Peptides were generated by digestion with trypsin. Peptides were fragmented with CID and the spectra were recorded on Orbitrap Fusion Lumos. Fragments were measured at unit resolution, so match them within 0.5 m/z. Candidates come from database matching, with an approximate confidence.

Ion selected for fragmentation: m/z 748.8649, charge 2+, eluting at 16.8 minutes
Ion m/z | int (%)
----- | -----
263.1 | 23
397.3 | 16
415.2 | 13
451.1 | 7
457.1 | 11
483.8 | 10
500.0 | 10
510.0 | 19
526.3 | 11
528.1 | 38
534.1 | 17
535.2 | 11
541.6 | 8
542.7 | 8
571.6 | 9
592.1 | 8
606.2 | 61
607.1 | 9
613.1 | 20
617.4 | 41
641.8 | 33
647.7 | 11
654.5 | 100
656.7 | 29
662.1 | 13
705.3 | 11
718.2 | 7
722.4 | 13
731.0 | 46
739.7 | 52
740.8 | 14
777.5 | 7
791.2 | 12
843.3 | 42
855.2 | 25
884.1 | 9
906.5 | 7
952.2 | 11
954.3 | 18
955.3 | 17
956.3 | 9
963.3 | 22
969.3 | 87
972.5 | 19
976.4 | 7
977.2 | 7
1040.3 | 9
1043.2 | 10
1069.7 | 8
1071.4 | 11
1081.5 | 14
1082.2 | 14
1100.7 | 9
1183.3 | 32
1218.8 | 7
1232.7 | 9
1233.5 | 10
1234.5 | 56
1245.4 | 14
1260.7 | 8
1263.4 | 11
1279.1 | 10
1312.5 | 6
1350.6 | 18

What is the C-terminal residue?
Lysine, K.

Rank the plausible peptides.
AIETLNNQSEYSK - 99%

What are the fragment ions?
b4 = 415.2, a5 = 500.0, b5-H2O = 510.0, y4 = 526.3, b5 = 528.1, y9^2+ = 541.6, y10^2+ = 592.1, y5 = 613.1, y11^2+ = 656.7, precursor-H2O^2+ = 739.7, y7 = 855.2, b8 = 884.1, y8-NH3 = 952.2, b9-NH3 = 954.3, y8 = 969.3, y9 = 1082.2, y10 = 1183.3, b11-H2O = 1245.4, b11 = 1263.4, y11 = 1312.5, b12 = 1350.6

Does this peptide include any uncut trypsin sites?
No missed sites.